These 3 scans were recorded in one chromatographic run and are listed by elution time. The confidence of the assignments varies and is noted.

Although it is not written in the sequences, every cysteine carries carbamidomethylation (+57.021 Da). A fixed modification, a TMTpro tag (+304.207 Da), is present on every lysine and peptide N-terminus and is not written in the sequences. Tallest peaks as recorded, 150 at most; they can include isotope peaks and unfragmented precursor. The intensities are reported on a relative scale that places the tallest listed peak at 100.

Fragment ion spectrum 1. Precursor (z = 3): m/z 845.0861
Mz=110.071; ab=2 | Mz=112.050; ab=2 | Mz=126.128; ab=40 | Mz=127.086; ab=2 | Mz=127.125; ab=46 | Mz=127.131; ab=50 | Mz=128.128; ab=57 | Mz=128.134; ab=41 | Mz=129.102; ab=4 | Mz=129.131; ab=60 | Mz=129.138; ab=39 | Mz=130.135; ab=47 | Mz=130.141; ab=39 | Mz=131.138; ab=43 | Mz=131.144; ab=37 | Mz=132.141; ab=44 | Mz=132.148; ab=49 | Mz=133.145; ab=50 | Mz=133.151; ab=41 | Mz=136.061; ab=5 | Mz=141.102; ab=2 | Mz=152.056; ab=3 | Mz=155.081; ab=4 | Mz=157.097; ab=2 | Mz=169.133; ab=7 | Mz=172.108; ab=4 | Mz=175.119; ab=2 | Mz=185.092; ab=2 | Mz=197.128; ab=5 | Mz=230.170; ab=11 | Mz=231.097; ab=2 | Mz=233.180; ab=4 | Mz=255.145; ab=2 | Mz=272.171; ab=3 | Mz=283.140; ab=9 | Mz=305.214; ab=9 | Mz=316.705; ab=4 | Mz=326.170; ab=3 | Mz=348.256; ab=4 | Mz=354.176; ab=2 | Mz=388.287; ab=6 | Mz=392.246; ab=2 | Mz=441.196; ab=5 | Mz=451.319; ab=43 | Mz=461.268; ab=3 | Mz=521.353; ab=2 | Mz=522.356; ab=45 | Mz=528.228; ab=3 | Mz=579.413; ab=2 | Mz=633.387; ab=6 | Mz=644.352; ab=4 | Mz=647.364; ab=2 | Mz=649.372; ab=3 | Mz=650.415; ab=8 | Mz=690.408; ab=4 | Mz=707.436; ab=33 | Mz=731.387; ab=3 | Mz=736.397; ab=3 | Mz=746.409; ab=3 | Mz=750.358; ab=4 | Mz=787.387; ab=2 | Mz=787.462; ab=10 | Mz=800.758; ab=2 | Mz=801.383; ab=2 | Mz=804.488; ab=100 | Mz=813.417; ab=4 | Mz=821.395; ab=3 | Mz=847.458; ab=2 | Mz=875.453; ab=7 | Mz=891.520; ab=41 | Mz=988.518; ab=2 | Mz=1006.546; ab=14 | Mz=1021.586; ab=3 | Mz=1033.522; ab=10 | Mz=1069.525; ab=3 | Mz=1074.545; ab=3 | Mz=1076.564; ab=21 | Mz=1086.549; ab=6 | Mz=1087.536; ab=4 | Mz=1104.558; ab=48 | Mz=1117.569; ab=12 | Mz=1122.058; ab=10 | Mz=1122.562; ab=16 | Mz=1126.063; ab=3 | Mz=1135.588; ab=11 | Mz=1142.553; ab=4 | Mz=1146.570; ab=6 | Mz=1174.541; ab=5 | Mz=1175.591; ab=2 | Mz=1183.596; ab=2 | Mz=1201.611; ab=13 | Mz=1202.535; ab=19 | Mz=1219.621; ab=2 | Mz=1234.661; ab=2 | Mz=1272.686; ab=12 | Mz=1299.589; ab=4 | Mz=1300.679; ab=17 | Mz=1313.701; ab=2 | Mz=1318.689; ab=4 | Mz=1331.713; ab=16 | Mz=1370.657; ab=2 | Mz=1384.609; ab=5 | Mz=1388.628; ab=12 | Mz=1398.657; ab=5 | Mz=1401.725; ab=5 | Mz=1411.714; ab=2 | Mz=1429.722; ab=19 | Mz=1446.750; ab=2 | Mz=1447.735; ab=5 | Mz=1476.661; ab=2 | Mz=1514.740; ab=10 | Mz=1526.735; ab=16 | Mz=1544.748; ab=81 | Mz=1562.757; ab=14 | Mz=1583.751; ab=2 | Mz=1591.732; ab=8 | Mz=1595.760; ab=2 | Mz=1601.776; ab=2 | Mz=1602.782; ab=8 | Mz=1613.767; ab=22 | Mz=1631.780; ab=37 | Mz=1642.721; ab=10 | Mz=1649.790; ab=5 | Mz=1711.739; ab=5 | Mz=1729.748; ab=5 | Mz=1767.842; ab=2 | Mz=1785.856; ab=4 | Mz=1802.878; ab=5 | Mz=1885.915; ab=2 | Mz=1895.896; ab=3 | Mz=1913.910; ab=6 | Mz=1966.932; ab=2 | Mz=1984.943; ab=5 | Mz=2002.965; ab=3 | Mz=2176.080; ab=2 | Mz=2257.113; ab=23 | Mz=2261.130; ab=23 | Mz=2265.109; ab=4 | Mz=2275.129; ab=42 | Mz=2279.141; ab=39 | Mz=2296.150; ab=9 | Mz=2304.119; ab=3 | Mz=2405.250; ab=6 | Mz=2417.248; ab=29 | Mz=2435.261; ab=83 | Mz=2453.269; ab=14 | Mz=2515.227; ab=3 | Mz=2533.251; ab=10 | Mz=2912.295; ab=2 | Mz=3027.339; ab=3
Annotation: y1+ +K 451.319, y2+ +A 522.356, y3+ +Q 650.415, y4+ +G 707.436, y5+ +P 804.488, y6+ +S 891.520, y7+ +D 1006.546, y8+ +E 1135.588, y9+ +V 1234.661, y10+ +P 1331.713, b1+ +S 392.246, b8+ 1202.535, b9+ +P 1299.589, b10+ +V 1398.657, b12+ +ED 1642.721, b13+ +S 1729.748, y3-NH3+ 633.387, y4-NH3+ 690.408, y5-NH3+ 787.462, y8-H2O+ 1117.569, y10-H2O+ 1313.701, b2-H3PO4+ 461.268, b4-H3PO4+ 746.409, b5-H3PO4+ 875.453, b7-H3PO4+ 1033.522, b8-H3PO4+ 1104.558, b9-H3PO4+ 1201.611, b10-H3PO4+ 1300.679, b11-H3PO4+ 1429.722, b12-H3PO4+ 1544.748, b13-H3PO4+ 1631.780, b13-H2O+ 1711.739, b15-H3PO4+ 1785.856, b16-H3PO4+ 1913.910, b17-H3PO4+ 1984.943, a8+ 1174.541, a10+ 1370.657, precursor+ 2533.251, int PG-CO 127.086, int PG 155.081, int SP-CO 157.097, int PV-CO 169.133, int SP 185.092, int PV 197.128, int ET 231.097, int PGQ 283.140, int PVE 326.170, int PGQA 354.176, int PVED 441.196, int PVEDS 528.228, intact tag 305.214, reporter ion 126.128, reporter ion 127.125, reporter ion 127.131, reporter ion 128.128, reporter ion 128.134, reporter ion 129.131, reporter ion 129.138, reporter ion 130.135, reporter ion 130.141, reporter ion 131.138, reporter ion 131.144, reporter ion 132.141, reporter ion 132.148, reporter ion 133.145, reporter ion 133.151
Putative peptide: SS(+79.97)REETGAPVEDSPGQAK, likely; SSREET(+79.97)GAPVEDSPGQAK, unlikely; S(+79.97)SREETGAPVEDSPGQAK, unlikely
Too few site-determining ions to place the modification firmly.
Source protein: Secretogranin-1 (Chgb, O35314)

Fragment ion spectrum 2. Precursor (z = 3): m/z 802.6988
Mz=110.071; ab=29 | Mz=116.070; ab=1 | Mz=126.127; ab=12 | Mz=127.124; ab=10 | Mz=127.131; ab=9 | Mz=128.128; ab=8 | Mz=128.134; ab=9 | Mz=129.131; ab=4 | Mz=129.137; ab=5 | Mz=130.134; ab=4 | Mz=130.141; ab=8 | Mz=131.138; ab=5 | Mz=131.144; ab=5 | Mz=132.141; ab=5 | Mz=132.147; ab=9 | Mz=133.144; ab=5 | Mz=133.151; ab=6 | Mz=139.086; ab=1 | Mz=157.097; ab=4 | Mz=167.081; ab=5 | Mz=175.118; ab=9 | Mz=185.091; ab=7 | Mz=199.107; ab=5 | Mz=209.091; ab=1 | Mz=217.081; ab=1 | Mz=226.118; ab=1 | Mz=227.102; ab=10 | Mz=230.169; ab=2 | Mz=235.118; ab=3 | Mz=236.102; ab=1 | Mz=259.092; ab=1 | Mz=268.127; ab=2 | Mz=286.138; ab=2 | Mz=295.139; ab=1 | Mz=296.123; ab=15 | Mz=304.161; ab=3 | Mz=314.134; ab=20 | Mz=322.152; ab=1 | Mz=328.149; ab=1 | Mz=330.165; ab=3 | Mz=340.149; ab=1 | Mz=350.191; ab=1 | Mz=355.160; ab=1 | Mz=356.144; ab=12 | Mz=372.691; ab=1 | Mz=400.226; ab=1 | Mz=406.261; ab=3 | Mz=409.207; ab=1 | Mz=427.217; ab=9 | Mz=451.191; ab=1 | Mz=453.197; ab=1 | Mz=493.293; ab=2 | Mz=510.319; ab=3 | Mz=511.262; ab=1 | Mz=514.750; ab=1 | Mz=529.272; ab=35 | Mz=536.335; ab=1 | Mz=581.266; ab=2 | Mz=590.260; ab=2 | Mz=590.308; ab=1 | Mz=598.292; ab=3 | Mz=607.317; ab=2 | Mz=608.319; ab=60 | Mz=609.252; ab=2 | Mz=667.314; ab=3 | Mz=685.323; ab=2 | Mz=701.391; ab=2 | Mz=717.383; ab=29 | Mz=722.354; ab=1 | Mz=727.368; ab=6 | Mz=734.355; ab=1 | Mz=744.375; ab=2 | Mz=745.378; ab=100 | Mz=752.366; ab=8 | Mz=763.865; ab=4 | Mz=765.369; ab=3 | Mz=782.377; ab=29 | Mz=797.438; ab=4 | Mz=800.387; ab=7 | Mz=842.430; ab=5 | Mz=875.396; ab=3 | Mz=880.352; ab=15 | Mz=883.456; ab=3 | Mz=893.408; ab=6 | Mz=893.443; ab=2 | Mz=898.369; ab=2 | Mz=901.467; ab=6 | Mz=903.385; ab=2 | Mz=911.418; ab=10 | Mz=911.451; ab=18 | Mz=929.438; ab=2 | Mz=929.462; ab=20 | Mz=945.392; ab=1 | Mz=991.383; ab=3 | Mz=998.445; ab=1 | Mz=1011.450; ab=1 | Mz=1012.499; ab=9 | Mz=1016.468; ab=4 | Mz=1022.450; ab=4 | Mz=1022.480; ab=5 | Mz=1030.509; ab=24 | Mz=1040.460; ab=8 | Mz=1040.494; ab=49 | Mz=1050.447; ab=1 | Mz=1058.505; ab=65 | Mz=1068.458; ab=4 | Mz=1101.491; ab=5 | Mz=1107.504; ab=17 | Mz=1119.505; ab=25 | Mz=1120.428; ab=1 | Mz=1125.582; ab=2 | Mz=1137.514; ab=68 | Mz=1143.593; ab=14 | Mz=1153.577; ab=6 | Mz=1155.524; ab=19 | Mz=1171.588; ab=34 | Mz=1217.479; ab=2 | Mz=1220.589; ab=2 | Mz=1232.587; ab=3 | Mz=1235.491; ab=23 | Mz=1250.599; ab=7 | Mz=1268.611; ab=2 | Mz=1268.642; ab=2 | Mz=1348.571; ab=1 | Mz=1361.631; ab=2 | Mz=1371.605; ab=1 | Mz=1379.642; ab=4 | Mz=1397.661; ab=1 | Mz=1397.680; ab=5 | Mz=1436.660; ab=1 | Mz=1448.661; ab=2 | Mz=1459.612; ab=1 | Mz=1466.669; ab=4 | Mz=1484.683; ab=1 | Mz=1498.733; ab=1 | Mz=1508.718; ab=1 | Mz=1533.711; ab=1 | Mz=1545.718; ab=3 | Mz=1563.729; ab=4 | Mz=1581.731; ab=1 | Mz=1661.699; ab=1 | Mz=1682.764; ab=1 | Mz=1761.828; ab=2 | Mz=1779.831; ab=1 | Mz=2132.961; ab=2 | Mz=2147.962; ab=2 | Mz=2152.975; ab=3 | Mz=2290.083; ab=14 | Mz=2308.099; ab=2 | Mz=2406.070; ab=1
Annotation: y1+ +R 175.118, y2+ +E 304.161, y4+ +PQ 529.272, y7+ +PSS(+79.97) 880.352, y10+ +PEE 1235.491, y11+ +L 1348.571, y14+ +PSE 1661.699, b1+ +T 406.261, b2+ +S 493.293, b3+ +D 608.319, b4+ +H 745.378, b5+ +P 842.430, b6+ +S 929.462, b7+ +E 1058.505, b8+ +L 1171.588, b9+ +P 1268.642, b10+ +E 1397.680, b11++ +E 763.865, y4-H2O+ 511.262, y5-H3PO4+ 598.292, y6-H3PO4+ 685.323, y7-H3PO4+ 782.377, y8-H3PO4+ 911.418, y8-H2O+ 991.383, y9-H3PO4+ 1040.460, y9-H2O+ 1120.428, y10-H3PO4+ 1137.514, y10-H2O+ 1217.479, y11-H3PO4+ 1250.599, y12-H3PO4+ 1379.642, y12-H2O+ 1459.612, y13-H3PO4+ 1466.669, y14-H3PO4+ 1563.729, b3-H2O+ 590.308, b4-H2O+ 727.368, b6-H2O+ 911.451, b7-H2O+ 1040.494, b8-H2O+ 1153.577, b11-H2O+ 1508.718, b14-H3PO4+ 1779.831, a4+ 717.383, a6+ 901.467, a7+ 1030.509, a8+ 1143.593, precursor+ 2406.070, int PS-CO 157.097, int PS-H2O 167.081, int PS 185.091, int PE-CO 199.107, int PE-H2O 209.091, int SE 217.081, int PQ 226.118, int PE 227.102, int HP 235.118, int EE 259.092, int PSE-H2O 296.123, int PSE 314.134, int HPS 322.152, int SEL 330.165, int PQE 355.160, int PEE 356.144, int PSEL 427.217, int HPSE 451.191, int PEEP 453.197, imm. H 110.071, reporter ion 126.127, reporter ion 127.124, reporter ion 127.131, reporter ion 128.128, reporter ion 128.134, reporter ion 129.131, reporter ion 129.137, reporter ion 130.134, reporter ion 130.141, reporter ion 131.138, reporter ion 131.144, reporter ion 132.141, reporter ion 132.147, reporter ion 133.144, reporter ion 133.151
Putative peptide: TSDHPSELPEEPSS(+79.97)PQER, probable
Mass error: +1.5 ppm | Source protein: Microtubule-associated protein 2 (Map2, P15146) | Specificity: one end was not made by the enzyme

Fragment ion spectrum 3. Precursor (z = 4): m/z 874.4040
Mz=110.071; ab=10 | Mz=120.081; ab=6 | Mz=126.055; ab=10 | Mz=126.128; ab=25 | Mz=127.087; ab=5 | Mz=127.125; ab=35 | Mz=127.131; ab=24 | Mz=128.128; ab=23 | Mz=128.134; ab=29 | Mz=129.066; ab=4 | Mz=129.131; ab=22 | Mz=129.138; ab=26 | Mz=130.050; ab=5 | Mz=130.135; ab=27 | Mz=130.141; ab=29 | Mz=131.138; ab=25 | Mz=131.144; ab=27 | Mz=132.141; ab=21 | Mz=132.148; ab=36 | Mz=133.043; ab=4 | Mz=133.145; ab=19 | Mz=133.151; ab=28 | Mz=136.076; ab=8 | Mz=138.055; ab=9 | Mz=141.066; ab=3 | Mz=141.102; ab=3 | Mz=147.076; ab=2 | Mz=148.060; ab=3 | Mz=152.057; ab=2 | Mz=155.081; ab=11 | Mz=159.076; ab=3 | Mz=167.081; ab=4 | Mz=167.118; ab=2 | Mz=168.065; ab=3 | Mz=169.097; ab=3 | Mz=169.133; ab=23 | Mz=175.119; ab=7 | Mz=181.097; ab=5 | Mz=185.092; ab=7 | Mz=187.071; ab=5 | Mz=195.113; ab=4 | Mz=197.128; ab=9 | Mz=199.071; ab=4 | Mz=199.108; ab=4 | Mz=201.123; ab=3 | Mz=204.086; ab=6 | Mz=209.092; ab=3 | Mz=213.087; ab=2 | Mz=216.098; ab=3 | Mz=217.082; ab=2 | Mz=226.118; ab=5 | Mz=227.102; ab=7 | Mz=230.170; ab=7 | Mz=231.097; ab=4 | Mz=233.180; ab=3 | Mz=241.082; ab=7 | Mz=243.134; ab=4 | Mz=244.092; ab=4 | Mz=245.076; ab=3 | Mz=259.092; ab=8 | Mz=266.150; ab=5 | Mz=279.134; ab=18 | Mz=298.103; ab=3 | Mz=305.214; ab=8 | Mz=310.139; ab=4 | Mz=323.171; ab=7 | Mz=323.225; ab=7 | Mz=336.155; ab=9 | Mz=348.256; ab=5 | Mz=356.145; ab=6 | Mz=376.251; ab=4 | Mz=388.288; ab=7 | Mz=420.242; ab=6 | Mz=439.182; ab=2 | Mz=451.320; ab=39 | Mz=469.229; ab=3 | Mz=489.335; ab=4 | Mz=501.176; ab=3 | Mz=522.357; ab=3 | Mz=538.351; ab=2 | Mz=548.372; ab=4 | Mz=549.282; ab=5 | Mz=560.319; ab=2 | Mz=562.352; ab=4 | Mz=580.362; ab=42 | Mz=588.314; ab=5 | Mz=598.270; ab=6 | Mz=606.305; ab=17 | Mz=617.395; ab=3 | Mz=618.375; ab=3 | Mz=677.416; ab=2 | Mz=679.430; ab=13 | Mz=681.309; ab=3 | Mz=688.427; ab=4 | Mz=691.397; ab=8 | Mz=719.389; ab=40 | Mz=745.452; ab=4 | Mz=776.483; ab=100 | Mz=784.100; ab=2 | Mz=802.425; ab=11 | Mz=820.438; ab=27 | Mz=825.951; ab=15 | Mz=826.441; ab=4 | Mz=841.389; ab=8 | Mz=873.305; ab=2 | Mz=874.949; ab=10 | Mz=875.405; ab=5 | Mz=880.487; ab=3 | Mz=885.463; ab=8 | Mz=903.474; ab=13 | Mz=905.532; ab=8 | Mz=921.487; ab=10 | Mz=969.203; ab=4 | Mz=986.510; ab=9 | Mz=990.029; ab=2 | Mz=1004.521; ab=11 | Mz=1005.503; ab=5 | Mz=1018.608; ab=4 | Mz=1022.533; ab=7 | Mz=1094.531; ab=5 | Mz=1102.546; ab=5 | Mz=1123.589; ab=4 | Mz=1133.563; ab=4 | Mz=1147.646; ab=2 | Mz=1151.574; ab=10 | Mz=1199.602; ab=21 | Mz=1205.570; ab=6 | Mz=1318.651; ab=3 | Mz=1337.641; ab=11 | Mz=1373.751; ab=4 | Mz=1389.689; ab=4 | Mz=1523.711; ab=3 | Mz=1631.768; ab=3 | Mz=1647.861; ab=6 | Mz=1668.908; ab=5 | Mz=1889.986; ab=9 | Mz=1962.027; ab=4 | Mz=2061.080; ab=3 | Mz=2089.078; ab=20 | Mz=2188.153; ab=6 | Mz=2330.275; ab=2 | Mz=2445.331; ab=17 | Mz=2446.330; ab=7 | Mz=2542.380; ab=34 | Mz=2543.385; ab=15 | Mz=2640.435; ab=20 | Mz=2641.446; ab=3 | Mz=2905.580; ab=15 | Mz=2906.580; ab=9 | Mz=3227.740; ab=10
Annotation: y1+ +K 451.320, y2+ +E 580.362, y3+ +V 679.430, y4+ +P 776.483, y5+ +E 905.532, y6+ +L 1018.608, y7+ +E 1147.646, y9+ +PE 1373.751, b1+ +D 420.242, b2+ +E 549.282, b3+ +G 606.305, b4+ +I 719.389, b5+ +T 820.438, b6+ +T 921.487, b7+ +T 1022.533, b8+ +E 1151.574, b10+ +GE 1337.641, b12+ +GE 1523.711, y2-H2O+ 562.352, b5-H2O+ 802.425, b6-H2O+ 903.474, b7-H2O+ 1004.521, b8-H2O+ 1133.563, a4+ 691.397, int EG-CO 159.076, int PV-CO 169.133, int EG 187.071, int PV 197.128, int PE-CO 199.108, int PE-H2O 209.092, int TE-H2O 213.087, int PE 227.102, int TE 231.097, int EE-H2O 241.082, int EL 243.134, int GEG 244.092, int EE 259.092, int PEE 356.145, int PEEL 469.229, int PEELE 598.270, imm. C(cam) 133.043, intact tag 305.214, reporter ion 126.128, reporter ion 127.125, reporter ion 127.131, reporter ion 128.128, reporter ion 128.134, reporter ion 129.131, reporter ion 129.138, reporter ion 130.135, reporter ion 130.141, reporter ion 131.138, reporter ion 131.144, reporter ion 132.141, reporter ion 132.148, reporter ion 133.145, reporter ion 133.151
Putative peptide: DEGITTTEGEGECEQT(+79.97)PEELEPVEK, confident
Mass error: +1.2 ppm | Source protein: Microtubule-associated protein 1B (Map1b, P15205) | Specificity: one end was not made by the enzyme

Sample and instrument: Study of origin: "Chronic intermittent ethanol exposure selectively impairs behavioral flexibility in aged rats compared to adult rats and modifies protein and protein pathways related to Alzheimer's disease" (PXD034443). Source organism: Rattus norvegicus. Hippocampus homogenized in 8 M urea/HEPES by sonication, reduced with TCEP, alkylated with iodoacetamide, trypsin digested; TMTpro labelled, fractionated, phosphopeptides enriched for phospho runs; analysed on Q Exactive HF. Conditions of this sample: material: hippocampus; time: aged (70 weeks old at start); extract: phosphopeptide enrichment; tmt mix: ethanol gavage and water gavage rats; fraction: 11. The enzyme used for digestion was trypsin. Acquisition instrument: Q Exactive HF.